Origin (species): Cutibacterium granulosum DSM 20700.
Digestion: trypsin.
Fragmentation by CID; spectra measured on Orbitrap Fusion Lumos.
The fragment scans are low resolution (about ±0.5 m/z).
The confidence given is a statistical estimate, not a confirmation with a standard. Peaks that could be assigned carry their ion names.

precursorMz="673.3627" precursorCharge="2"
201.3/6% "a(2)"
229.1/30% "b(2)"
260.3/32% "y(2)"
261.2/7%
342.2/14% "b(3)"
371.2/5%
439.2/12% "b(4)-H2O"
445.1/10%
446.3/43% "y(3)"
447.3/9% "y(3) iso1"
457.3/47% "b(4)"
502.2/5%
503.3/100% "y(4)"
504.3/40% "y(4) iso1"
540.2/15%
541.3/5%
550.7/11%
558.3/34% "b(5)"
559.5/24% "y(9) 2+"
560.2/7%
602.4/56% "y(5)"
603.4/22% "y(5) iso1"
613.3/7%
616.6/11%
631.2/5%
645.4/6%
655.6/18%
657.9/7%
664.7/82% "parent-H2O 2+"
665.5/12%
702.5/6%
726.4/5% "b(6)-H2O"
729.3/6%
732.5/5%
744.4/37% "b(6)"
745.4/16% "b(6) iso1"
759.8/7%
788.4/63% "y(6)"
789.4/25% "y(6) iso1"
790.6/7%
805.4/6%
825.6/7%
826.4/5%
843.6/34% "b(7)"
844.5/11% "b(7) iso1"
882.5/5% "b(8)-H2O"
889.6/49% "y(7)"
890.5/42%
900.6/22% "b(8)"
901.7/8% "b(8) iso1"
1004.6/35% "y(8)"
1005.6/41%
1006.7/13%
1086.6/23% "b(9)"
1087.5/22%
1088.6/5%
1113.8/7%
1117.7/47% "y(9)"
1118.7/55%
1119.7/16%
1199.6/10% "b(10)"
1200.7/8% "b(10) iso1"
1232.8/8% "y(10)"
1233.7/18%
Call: IDLDTWVGWIK
Probability correct: 0.99
Alternatives: none found
Molecular formula: C65H96N14O17
Calculated monoisotopic mass: 1344.7078 Da
Matched intensity: 71%
Backbone bonds with an ion: 10 of 10
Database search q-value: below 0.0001
From protein: 5'-nucleotidase (H641_02613, U1F175)
Position in protein: 595-605
Taxon: Cutibacterium granulosum